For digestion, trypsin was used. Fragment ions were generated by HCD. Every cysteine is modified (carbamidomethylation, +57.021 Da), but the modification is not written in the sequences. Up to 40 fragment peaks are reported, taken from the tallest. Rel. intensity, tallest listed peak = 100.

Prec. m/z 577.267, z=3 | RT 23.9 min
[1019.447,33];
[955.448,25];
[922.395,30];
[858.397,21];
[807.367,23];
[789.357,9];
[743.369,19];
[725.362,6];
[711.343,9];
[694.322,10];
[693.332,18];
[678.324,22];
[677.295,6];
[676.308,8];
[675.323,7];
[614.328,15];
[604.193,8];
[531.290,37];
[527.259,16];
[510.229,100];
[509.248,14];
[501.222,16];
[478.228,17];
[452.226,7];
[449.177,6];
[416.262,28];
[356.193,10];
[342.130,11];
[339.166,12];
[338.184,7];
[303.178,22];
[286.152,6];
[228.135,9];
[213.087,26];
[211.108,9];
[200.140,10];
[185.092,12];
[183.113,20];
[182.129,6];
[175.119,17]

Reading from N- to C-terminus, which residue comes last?
R, that is, arginine.

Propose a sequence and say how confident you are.
#1 QVQNGPSPDEM[Oxidation]DIQR, firm

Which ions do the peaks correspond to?
175.12 (y1), 303.18 (y2), 416.26 (y3), 531.29 (y4), 678.32 (y5), 807.37 (y6), 922.40 (y7), 1019.45 (y8), 510.23 (y8²⁺), 228.14 (b2), 356.19 (b3), 527.26 (b5), 711.34 (b7), 286.15 (y2-NH3), 614.33 (y5-CH4SO), 743.37 (y6-CH4SO), 789.36 (y6-H2O), 858.40 (y7-CH4SO), 955.45 (y8-CH4SO), 478.23 (y8-CH4SO²⁺), 501.22 (y8-H2O²⁺), 211.11 (b2-NH3), 338.18 (b3-H2O), 339.17 (b3-NH3), 452.23 (b4-H2O), 509.25 (b5-H2O), 693.33 (b7-H2O), 694.32 (b7-NH3), 200.14 (a2), 185.09 (int(PS)), 213.09 (int(PD)), 342.13 (int(PDE)), 604.19 (int(PDEM[Oxidation]D))

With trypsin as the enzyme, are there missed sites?
None.